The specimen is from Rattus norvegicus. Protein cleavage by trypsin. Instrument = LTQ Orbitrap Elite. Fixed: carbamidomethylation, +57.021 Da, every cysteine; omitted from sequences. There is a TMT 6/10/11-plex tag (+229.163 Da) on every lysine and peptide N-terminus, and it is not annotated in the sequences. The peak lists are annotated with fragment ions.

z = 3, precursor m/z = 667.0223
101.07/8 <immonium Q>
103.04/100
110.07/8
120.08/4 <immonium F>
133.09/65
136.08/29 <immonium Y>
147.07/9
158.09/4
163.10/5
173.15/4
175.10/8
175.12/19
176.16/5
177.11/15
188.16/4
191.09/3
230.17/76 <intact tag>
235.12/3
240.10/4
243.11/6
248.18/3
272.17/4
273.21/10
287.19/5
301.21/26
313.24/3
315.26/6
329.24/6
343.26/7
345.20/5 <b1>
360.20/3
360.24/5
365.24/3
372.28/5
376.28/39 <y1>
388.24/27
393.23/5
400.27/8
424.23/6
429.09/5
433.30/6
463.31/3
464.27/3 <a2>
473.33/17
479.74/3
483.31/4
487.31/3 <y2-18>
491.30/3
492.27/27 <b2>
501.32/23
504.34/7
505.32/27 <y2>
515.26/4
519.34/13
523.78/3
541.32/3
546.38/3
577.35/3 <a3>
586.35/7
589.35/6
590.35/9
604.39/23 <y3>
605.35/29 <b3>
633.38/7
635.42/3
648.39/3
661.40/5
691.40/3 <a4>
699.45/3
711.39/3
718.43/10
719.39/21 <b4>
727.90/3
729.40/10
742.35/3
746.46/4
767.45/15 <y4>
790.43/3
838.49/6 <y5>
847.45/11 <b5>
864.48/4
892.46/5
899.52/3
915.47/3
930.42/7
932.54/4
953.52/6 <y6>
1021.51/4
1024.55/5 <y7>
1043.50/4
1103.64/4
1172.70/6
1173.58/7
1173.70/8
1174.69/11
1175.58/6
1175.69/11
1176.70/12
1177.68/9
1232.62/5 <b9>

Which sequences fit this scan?
DFINQQADAYVEK, 99%

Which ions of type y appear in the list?
y1, y2, y3, y4, y5, y6 and y7.

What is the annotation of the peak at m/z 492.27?
The peak at m/z 492.27 comes from b2, that is, the first 2 residues (DF), charge 1+.